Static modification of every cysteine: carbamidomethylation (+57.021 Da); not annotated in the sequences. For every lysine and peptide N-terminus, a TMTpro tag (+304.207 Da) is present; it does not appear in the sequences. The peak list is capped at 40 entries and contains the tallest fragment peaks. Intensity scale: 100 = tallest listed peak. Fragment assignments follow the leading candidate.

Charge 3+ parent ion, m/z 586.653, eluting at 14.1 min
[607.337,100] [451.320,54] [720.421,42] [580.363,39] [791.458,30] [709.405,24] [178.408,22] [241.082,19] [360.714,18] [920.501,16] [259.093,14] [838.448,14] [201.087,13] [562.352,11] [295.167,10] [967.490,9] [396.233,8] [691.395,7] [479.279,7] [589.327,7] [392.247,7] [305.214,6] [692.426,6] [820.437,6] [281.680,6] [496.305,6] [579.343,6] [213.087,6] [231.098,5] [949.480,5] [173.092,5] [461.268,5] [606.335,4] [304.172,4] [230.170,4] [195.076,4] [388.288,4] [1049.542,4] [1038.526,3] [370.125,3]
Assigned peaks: 173.092 is int(AE-CO) | 201.087 is int(AE) | 231.098 is int(EE-CO) | 241.082 is int(EE-H2O) | 259.093 is int(EE) | 281.680 is y2-H2O++ | 305.214 is whole tag | 392.247 is b1+ | 451.320 is y1+ | 461.268 is b2-H2O+ | 479.279 is b2+ | 562.352 is y2-H2O+ | 579.343 is a3+ | 580.363 is y2+ | 589.327 is b3-H2O+ | 607.337 is b3+ | 691.395 is y3-H2O+ | 692.426 is a4+ | 709.405 is y3+ | 720.421 is b4+ | 791.458 is b5+ | 820.437 is y4-H2O+ | 838.448 is y4+ | 920.501 is b6+ | 949.480 is y5-H2O+ | 967.490 is y5+ | 1038.526 is y6+ | 1049.542 is b7+
Interpretation: SSQLAEEEEK, 99%
Intensity explained: 83%; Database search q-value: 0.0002; Source protein: Myosin-10 (MYH10, P35580); Position in protein: 1012-1021; Protein's organism: Homo sapiens; Measured neutral mass: 1756.937 Da; Order not shown by the fragments: none

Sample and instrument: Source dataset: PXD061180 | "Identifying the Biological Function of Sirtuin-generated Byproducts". Origin (species): Homo sapiens. Recorded for this sample: strain: HCT116; material: cell lysate; extract: soluble fraction after 48-58 °C heat gradient; multiplexed treatments: water control, O-acetyl-ADP-ribose, ADP-ribose, nicotinamide, NAD, AMP (1 mM each). Enzymatic digestion was performed using trypsin. MS instrument: Orbitrap Fusion Lumos | fragmentation: HCD.